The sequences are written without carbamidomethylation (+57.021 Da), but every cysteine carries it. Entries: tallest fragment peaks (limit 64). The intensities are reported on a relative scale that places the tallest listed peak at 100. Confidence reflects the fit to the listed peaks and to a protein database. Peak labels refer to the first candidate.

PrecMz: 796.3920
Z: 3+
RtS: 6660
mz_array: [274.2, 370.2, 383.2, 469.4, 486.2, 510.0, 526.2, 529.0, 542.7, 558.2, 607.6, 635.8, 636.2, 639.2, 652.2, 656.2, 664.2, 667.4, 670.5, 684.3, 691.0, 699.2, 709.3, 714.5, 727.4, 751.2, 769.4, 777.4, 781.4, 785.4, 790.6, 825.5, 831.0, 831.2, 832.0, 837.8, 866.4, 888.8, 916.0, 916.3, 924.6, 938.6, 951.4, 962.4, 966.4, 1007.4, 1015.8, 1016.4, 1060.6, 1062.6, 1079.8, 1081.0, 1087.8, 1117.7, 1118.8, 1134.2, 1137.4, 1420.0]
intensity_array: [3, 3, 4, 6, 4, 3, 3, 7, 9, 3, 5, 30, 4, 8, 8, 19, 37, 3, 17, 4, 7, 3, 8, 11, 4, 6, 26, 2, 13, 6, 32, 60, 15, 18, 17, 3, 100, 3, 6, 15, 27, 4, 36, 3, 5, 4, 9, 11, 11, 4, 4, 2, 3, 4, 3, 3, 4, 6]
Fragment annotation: 486.2 b4, 542.7 y11++, 635.8 y13++, 639.2 y7, 652.2 b13++, 656.2 b6, 664.2 y14++, 709.3 b7-H2O, 727.4 b7, 781.4 b8-NH3, 790.6 p-H2O+++, 831.2 y17++, 866.4 y18++, 916.3 y19++, 951.4 y20++, 1016.4 y21++, 1060.6 b10, 1137.4 y23++
Best candidate: IDQEAVAAYVGGEFPSNAGAHAGR
Est. probability: 99%
Calculated monoisotopic mass: 2386.1302 Da; Precursor mass error: +10.0 ppm; Explained intensity: 54%; Bond coverage: 10 of 23; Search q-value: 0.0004; Precursor neutral mass: 2386.154 Da; Residues whose order the peaks leave open: D2-Q3, A8-V10, G12-E13, F14-N17, A18-R24

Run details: The sample was taken from Desulfococcus multivorans DSM 2059. Conditions of this sample: strain: 1be1 (DSM 2059); material: cells; extract: whole-cell lysate, tryptic digest (soluble proteins, shotgun). Peptides were produced with trypsin as the protease. The peptides were measured on Bruker Daltonics amaZon series. Expect fragment mass errors of up to 0.5 m/z.